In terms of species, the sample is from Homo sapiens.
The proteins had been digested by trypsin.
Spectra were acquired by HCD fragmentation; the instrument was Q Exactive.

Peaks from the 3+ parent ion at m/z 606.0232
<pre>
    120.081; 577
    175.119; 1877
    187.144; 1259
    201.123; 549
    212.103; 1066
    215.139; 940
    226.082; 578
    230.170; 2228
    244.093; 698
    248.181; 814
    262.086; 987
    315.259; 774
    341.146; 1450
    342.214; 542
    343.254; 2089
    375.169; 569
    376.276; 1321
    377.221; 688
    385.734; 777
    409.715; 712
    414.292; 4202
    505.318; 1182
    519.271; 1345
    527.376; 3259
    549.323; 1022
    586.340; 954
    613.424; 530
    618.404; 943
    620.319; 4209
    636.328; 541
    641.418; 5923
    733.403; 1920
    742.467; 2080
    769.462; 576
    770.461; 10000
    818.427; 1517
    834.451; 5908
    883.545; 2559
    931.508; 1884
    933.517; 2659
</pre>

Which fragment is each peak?
175.119: y(1) +R, 519.271: y(4) +C(cam)LA, 620.319: y(5) +T, 733.403: y(6) +L, 834.451: y(7) +T, 933.517: y(8) +V, 343.254: b(1) +(tmt)-L, 414.292: b(2) +A, 527.376: b(3) +L, 641.418: b(4) +N, 770.461: b(5) +E, 883.545: b(6) +L, 342.214: y(3)-NH3, 315.259: a(1), 613.424: a(4), 742.467: a(5), 187.144: int. TL-CO, 201.123: int. VT, 215.139: int. TL, 226.082: int. NE-H2O, 244.093: int. NE, 262.086: int. TC(cam), 375.169: int. LTC(cam), 230.170: tag ion

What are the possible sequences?
#1 (tmt)-LALNELVTLTC(cam)LAR, probability 0.99